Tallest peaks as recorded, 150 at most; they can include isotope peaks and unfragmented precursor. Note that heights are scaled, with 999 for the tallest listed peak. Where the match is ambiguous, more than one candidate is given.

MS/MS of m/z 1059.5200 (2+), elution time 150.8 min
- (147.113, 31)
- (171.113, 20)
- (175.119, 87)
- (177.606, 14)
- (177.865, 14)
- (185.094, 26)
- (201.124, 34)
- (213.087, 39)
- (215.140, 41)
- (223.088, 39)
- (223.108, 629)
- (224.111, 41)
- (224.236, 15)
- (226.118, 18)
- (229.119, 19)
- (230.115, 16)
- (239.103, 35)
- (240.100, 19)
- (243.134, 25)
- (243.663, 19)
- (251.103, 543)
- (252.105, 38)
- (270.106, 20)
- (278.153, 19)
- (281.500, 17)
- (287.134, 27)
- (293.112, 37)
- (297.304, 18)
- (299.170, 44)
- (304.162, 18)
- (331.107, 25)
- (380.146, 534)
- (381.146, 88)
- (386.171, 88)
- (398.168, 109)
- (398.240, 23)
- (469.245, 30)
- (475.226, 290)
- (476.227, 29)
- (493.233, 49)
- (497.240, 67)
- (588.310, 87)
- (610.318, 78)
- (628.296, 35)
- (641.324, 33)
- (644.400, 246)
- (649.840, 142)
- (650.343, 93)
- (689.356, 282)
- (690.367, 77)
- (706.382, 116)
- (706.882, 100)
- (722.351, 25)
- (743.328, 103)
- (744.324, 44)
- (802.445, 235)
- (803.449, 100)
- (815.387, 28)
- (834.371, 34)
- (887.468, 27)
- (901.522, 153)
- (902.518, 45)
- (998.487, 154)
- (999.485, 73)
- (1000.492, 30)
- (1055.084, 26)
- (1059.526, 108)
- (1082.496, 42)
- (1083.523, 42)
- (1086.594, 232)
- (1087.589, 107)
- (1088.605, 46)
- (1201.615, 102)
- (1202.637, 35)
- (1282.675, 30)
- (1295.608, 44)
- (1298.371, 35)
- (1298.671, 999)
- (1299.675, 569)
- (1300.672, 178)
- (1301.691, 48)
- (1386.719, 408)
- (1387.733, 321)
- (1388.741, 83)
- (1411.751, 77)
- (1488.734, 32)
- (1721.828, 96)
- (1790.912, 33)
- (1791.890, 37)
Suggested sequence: (ac)-ERSYELPDGQVITIGNER - high, 90%
Mods: acetylation on the N-terminus
Molecular formula: C90H144N26O33
Theoretical neutral mass: 2117.0389 Da
Intensity explained: 71%
Taxon: Homo sapiens
Residues the ladder does not order: E1-R2, S3-E5, G9-Q10, G15-N16
Peaks accounted for: 171.113 -> int IG, 175.119 -> y1, 185.094 -> int PD-CO, 213.087 -> int PD, 215.140 -> int IT, 223.108 -> int SY-CO, 224.111 -> int SY-CO isotope, 243.134 -> int EL, 251.103 -> int SY, 252.105 -> int SY isotope, 270.106 -> int PDG, 287.134 -> y2-NH3, 293.112 -> int YE, 304.162 -> y2, 380.146 -> int SYE, 381.146 -> int SYE isotope, 398.168 -> b3-NH3, 398.240 -> int GQVI, 475.226 -> y4, 476.227 -> y4 isotope, 493.233 -> int SYEL, 497.240 -> int PDGQV, 588.310 -> y5, 610.318 -> int PDGQVI, 641.324 -> y12-NH3++, 649.840 -> y12++, 650.343 -> y12++ isotope, 689.356 -> y6, 706.382 -> y13++, 706.882 -> y13++ isotope, 802.445 -> y7, 803.449 -> y7 isotope, 901.522 -> y8, 902.518 -> y8 isotope, 1059.526 -> parent++, 1086.594 -> y10, 1087.589 -> y10 isotope, 1201.615 -> y11, 1298.671 -> y12, 1299.675 -> y12 isotope, 1300.672 -> y12 2nd isotope, 1411.751 -> y13, 1790.912 -> y16

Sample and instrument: The sample was prepared from Homo sapiens. Sample conditions: material: colon mucosa biopsy (sigmoid); clinical group: healthy control; method: nanoLC C18, Q Exactive Plus, positive DDA, label-free. MS2 fragmentation method: HCD.